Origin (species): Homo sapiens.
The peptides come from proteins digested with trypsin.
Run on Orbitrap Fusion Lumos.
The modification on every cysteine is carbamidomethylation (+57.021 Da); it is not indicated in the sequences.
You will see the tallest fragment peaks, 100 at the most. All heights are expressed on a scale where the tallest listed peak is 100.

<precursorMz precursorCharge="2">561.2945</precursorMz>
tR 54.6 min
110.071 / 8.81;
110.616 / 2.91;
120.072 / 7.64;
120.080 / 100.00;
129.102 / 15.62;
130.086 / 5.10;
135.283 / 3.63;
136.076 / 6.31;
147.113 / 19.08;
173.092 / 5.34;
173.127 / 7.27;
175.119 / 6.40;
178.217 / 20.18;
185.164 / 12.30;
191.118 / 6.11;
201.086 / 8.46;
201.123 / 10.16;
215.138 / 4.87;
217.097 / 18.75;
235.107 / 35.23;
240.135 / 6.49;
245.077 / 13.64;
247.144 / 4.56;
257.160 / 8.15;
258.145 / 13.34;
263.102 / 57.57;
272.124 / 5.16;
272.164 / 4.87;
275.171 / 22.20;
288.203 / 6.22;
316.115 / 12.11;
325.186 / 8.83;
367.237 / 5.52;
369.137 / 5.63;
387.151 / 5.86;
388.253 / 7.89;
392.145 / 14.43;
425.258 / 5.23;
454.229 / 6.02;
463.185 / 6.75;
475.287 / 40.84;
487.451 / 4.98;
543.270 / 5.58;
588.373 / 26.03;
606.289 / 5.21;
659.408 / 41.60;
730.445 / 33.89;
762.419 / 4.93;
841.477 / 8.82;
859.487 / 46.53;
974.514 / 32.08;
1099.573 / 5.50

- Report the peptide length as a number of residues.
  It contains 10 residues.

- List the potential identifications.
  FDEAALSIQK
Reliability: 99%

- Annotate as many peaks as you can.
  y1 (147.113), y2 (275.171), y3 (388.253), y4 (475.287), y5 (588.373), y6 (659.408), y7 (730.445), y8 (859.487), y9 (974.514), b2 (263.102), b3 (392.145), b4 (463.185), y1-H2O (129.102), y1-NH3 (130.086), y2-H2O (257.160), y2-NH3 (258.145), y8-H2O (841.477), a2 (235.107), int EA-CO (173.092), int LS-CO (173.127), int EA (201.086), int LS (201.123), int DE (245.077), int EAA (272.124), int DEA (316.115), int DEAA (387.151), imm F (120.080)

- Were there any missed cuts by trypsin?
  Count: 0.

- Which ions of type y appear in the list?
  y1, y2, y3, y4, y5, y6, y7, y8 and y9.